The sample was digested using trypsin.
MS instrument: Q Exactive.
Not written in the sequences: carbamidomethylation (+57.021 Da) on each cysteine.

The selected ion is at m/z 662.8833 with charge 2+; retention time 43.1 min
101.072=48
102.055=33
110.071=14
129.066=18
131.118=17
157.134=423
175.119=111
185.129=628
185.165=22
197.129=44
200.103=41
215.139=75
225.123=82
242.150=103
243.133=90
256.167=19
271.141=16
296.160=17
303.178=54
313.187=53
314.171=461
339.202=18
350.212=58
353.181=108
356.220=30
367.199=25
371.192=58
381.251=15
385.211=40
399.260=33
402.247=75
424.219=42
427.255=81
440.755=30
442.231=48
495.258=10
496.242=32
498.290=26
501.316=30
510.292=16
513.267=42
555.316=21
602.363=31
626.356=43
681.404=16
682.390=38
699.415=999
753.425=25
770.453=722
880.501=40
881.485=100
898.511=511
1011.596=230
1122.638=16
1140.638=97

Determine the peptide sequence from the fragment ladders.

The 2+ precursor at m/z 662.8833 corresponds to a neutral mass of 1323.752 Da.

y series, reading in from the C-terminus, initial value water plus a proton (19.018):
y1 175.119: +156.101 = R
y2 303.178: +128.059 = Q
y3 402.247: +99.069 = V
y4 501.316: +99.069 = V
y5 602.363: +101.047 = T
y6 699.415: +97.052 = P
y7 770.453: +71.038 = A
y8 898.511: +128.058 = Q
y9 1011.596: +113.085 = L/I
y10 1140.638: +129.042 = E
Gap from the last y ion to MH+: 184.12 = tentatively A + L/I, order unknown

Starting from a proton (1.007), the b series reads from the N-terminus:
b2 185.129: +184.122 = tentatively A + L/I, order unknown
b3 314.171: +129.042 = E
b4 427.255: +113.084 = L/I
b5 555.316: +128.061 = Q
b6 626.356: +71.040 = A

So far the sequence reads [184.122 Da]ELQAPTVVQR, with masses in place of the unread parts. L = Leu or Ile.

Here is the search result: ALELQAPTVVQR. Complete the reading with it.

184.122: AL, 184.121 by calculation
Calculated mass 1323.751 Da; observed 1323.752 Da.

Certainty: near certain
Peaks accounted for: 101.07 [Imm-Q]; 102.06 [Imm-E]; 157.13 [a2]; 175.12 [y1]; 185.13 [b2]; 200.10 [internal QA]; 215.14 [internal LE-CO]; 225.12 [internal LE-H2O]; 242.15 [internal LQ]; 243.13 [internal LE]; 296.16 [b3-H2O]; 303.18 [y2]; 313.19 [internal LQA]; 314.17 [b3]; 350.21 [y6²⁺]; 353.18 [internal ELQ-H2O]; 356.22 [internal LEL]; 371.19 [internal ELQ]; 399.26 [a4]; 402.25 [y3]; 427.26 [b4]; 440.76 [y8-H2O²⁺]; 442.23 [internal ELQA]; 501.32 [y4]; 555.32 [b5]; 602.36 [y5]; 626.36 [b6]; 681.40 [y6-H2O]; 682.39 [y6-NH3]; 699.42 [y6]; 753.43 [y7-NH3]; 770.45 [y7]; 880.50 [y8-H2O]; 881.49 [y8-NH3]; 898.51 [y8]; 1011.60 [y9]; 1122.64 [y10-H2O]; 1140.64 [y10]